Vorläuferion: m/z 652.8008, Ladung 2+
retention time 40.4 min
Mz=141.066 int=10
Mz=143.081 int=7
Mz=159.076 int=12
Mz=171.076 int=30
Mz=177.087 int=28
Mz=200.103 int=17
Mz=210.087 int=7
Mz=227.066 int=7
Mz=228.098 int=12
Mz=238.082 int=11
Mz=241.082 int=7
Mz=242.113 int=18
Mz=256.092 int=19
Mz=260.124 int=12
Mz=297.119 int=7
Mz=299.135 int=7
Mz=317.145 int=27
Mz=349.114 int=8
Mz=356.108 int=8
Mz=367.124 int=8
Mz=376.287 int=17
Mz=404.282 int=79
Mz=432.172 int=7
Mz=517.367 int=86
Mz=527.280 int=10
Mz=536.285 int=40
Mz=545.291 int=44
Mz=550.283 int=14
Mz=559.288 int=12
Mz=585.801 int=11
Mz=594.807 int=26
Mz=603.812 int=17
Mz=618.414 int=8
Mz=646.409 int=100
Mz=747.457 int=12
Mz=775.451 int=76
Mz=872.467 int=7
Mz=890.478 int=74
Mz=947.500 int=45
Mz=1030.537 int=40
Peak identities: 159.076 is y2-H2O, 177.087 is y2, 260.124 is y3-H3PO4, 317.145 is y4-H3PO4, 376.287 is a1, 404.282 is b1, 432.172 is y5-H3PO4, 517.367 is b2, 603.812 is precursor-H3PO4^2, 618.414 is a3, 646.409 is b3, 747.457 is a4, 775.451 is b4, 872.467 is b5-H2O, 890.478 is b5, 947.500 is b6, 1030.537 is b7-H3PO4
Sequences that fit:
1. [TMTpro]-VIEEDGT[Phospho]SA - 75%
2. [TMTpro]-VIEEDGTS[Phospho]A - 25%
The site of the modification is ambiguous.
Source protein: Frizzled-3 (FZD3, Q9NPG1)

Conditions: Species of origin: Homo sapiens. Cleaved with trypsin. Instrument: Orbitrap Ascend, HCD.